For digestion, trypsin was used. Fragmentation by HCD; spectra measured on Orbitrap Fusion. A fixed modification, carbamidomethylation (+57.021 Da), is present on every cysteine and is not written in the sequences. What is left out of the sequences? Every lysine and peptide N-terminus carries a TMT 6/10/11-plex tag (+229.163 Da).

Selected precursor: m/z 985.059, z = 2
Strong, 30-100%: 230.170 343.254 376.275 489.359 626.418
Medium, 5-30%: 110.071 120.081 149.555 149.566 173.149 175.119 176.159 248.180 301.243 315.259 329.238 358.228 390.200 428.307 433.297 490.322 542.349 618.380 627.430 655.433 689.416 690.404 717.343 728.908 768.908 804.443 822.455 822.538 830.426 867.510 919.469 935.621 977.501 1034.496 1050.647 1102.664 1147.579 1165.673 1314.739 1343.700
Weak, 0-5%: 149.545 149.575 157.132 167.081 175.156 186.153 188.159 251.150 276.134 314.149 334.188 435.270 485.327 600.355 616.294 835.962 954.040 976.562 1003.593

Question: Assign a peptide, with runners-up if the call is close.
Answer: IFQADN[+0.9840]DLPVHLK
Confidence: 0.99

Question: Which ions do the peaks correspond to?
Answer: 110.071 [immonium H]; 120.081 [immonium F]; 230.170 [cleaved tag]; 251.150 [internal-HL]; 276.134 [internal-FQ]; 315.259 [a(1)]; 334.188 [internal-PVH]; 343.254 [b(1)]; 376.275 [y(1)]; 489.359 [y(2)]; 490.322 [b(2)]; 618.380 [b(3)]; 626.418 [y(3)]; 689.416 [b(4)]; 804.443 [b(5)]; 822.538 [y(5)]; 919.469 [b(6)]; 935.621 [y(6)]; 1034.496 [b(7)]; 1050.647 [y(7)]; 1147.579 [b(8)]; 1165.673 [y(8)]; 1343.700 [b(10)]

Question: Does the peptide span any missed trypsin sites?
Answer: There are none.